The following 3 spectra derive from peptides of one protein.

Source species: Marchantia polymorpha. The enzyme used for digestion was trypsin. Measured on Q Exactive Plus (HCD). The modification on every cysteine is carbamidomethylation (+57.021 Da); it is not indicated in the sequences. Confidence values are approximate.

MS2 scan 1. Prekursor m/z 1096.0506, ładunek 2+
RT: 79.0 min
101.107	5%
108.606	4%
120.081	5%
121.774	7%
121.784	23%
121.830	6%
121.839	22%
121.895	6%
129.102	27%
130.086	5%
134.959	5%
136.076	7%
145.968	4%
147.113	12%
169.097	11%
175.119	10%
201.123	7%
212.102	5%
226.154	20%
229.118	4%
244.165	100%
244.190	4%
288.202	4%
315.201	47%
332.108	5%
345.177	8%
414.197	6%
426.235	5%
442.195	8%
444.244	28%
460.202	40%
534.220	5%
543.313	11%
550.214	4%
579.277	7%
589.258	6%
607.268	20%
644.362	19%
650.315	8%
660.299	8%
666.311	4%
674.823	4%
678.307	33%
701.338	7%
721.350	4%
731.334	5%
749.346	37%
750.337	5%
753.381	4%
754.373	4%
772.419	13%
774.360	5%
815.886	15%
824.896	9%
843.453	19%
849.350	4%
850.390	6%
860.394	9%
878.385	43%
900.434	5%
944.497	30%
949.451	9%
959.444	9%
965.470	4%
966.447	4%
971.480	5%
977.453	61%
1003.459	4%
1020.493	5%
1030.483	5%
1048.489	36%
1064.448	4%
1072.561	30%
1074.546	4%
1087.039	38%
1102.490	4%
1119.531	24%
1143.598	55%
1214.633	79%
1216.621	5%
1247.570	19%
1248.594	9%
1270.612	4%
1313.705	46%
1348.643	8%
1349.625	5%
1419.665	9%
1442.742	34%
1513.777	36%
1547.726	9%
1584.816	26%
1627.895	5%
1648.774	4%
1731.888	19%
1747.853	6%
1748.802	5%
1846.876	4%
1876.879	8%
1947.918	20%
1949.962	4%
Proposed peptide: KSEDFAAEVAAQTAQTVEAPK, probability 99%
Marked peaks: 101.107 -> a1; 120.081 -> imm(F); 129.102 -> y1-H2O; 130.086 -> y1-NH3; 147.113 -> y1; 169.097 -> internal AP; 201.123 -> internal TV; 226.154 -> y2-H2O; 229.118 -> internal EV; 244.165 -> y2; 315.201 -> y3; 332.108 -> internal SED; 345.177 -> b3; 426.235 -> y4-H2O; 442.195 -> b4-H2O; 444.244 -> y4; 460.202 -> b4; 543.313 -> y5; 579.277 -> a5; 589.258 -> b5-H2O; 607.268 -> b5; 644.362 -> y6; 650.315 -> a6; 660.299 -> b6-H2O; 666.311 -> b13-NH3++; 674.823 -> b13++; 678.307 -> b6; 701.338 -> b14-H2O++; 721.350 -> a7; 731.334 -> b7-H2O; 749.346 -> b7; 772.419 -> y7; 774.360 -> b15++; 815.886 -> b16-H2O++; 824.896 -> b16++; 843.453 -> y8; 850.390 -> a8; 878.385 -> b8; 944.497 -> y9; 959.444 -> b9-H2O; 965.470 -> b19-H2O++; 977.453 -> b9; 1020.493 -> a10; 1030.483 -> b10-H2O; 1048.489 -> b10; 1072.561 -> y10; 1087.039 -> p-H2O++; 1102.490 -> b11-NH3; 1119.531 -> b11; 1143.598 -> y11; 1214.633 -> y12; 1247.570 -> b12; 1313.705 -> y13; 1348.643 -> b13; 1419.665 -> b14; 1442.742 -> y14; 1513.777 -> y15; 1547.726 -> b15; 1584.816 -> y16; 1648.774 -> b16; 1731.888 -> y17; 1747.853 -> b17; 1876.879 -> b18; 1947.918 -> b19

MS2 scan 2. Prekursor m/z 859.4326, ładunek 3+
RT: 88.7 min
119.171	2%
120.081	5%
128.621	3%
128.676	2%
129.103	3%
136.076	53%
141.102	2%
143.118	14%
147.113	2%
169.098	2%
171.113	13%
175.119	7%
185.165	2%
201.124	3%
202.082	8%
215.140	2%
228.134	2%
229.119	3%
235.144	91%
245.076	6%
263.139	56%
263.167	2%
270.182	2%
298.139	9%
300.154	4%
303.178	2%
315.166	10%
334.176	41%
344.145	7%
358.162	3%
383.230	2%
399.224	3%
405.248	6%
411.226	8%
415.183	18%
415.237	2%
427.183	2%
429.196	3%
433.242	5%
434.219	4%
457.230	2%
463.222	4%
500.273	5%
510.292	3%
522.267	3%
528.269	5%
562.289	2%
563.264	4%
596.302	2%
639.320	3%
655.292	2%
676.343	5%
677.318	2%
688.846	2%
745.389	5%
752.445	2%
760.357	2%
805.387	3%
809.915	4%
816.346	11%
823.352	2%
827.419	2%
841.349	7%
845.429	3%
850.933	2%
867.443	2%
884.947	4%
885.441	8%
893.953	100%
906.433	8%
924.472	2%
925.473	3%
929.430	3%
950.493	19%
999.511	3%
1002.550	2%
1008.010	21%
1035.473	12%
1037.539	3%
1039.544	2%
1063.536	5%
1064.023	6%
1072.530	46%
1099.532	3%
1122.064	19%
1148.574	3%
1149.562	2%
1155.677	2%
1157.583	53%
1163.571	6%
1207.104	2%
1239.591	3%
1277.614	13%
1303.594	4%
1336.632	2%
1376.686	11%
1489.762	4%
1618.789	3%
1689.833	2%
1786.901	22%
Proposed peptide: YVAVEDIPAEIVNKETELEMQR, probability 99%
Marked peaks: 136.076 -> imm(Y); 141.102 -> internal PA-CO; 143.118 -> internal VA-CO; 169.098 -> internal PA; 171.113 -> internal VA; 175.119 -> y1; 201.124 -> internal VE-CO; 229.119 -> internal VE; 235.144 -> a2; 245.076 -> internal ED; 263.139 -> b2; 270.182 -> internal VAV; 298.139 -> internal PAE; 300.154 -> internal AVE; 303.178 -> y2; 334.176 -> b3; 344.145 -> internal VED; 358.162 -> internal EDI; 399.224 -> internal VAVE; 405.248 -> a4; 411.226 -> internal IPAE; 415.183 -> internal AVED; 415.237 -> b4-H2O; 433.242 -> b4; 434.219 -> y3; 457.230 -> internal VEDI; 510.292 -> internal PAEIV; 562.289 -> b5; 563.264 -> y4; 639.320 -> y10++; 676.343 -> y5; 677.318 -> b6; 688.846 -> y11++; 745.389 -> y12++; 805.387 -> y6; 809.915 -> y13++; 827.419 -> b15-NH3++; 845.429 -> y14++; 884.947 -> y15-H2O++; 885.441 -> y15-NH3++; 893.953 -> y15++; 906.433 -> y7; 950.493 -> y16++; 1008.010 -> y17++; 1035.473 -> y8; 1063.536 -> b19-NH3++; 1064.023 -> y18-NH3++; 1072.530 -> y18++; 1122.064 -> y19++; 1148.574 -> y20-H2O++; 1157.583 -> y20++; 1163.571 -> y9; 1207.104 -> y21++; 1277.614 -> y10; 1376.686 -> y11; 1489.762 -> y12; 1618.789 -> y13; 1689.833 -> y14; 1786.901 -> y15

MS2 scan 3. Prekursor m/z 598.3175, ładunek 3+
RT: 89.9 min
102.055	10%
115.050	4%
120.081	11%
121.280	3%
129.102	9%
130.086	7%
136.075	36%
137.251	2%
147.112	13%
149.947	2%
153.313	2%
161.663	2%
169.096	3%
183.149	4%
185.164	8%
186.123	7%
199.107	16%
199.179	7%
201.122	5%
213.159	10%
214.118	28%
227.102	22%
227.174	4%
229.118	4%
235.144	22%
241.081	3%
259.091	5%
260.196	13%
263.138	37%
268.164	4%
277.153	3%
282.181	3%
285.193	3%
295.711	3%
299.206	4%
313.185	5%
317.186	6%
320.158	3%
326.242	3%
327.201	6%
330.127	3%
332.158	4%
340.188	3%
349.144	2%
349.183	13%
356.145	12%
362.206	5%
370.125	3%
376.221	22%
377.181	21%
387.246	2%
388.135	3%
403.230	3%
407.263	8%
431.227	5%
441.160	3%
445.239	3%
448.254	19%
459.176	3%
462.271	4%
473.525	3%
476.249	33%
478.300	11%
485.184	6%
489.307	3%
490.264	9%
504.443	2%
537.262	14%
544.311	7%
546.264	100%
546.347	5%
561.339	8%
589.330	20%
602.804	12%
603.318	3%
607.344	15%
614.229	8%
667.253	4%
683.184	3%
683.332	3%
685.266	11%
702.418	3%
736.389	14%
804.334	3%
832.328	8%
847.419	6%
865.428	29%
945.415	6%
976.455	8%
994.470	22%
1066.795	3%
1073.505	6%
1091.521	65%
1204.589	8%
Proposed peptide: GGVYVILPEEEEAFLK, probability 99%
Marked peaks: 102.055 -> imm(E); 115.050 -> b2; 120.081 -> imm(F); 129.102 -> y1-H2O; 130.086 -> y1-NH3; 136.075 -> imm(Y); 147.112 -> y1; 185.164 -> internal VI-CO; 186.123 -> a3; 199.107 -> internal PE-CO; 199.179 -> internal IL-CO; 213.159 -> internal VI; 214.118 -> b3; 227.102 -> internal PE; 227.174 -> internal IL; 235.144 -> internal VY-CO; 241.081 -> internal EE-H2O; 259.091 -> internal EE; 260.196 -> y2; 263.138 -> internal VY; 320.158 -> internal GVY; 326.242 -> internal VIL; 330.127 -> internal EEA; 340.188 -> internal LPE; 349.183 -> a4; 356.145 -> internal PEE; 362.206 -> internal VYV; 370.125 -> internal EEE-H2O; 376.221 -> internal YVI; 377.181 -> b4; 388.135 -> internal EEE; 407.263 -> y3; 448.254 -> a5; 476.249 -> b5; 478.300 -> y4; 485.184 -> internal PEEE; 489.307 -> internal YVIL; 537.262 -> y9-H2O++; 546.264 -> y9++; 561.339 -> a6; 589.330 -> b6; 602.804 -> y10++; 607.344 -> y5; 614.229 -> internal PEEEE; 685.266 -> internal PEEEEA; 702.418 -> b7; 736.389 -> y6; 847.419 -> y7-H2O; 865.428 -> y7; 976.455 -> y8-H2O; 994.470 -> y8; 1073.505 -> y9-H2O; 1091.521 -> y9

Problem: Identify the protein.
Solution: Elongation factor Ts, mitochondrial (EFTS, A0A176WAV9).

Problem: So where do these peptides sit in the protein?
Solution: GGVYVILPEEEEAFLK (383-398), YVAVEDIPAEIVNKETELEMQR (1093-1114), KSEDFAAEVAAQTAQTVEAPK (1187-1207).

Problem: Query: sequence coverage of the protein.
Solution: Residue count: 59 covered of 1456 total (4%).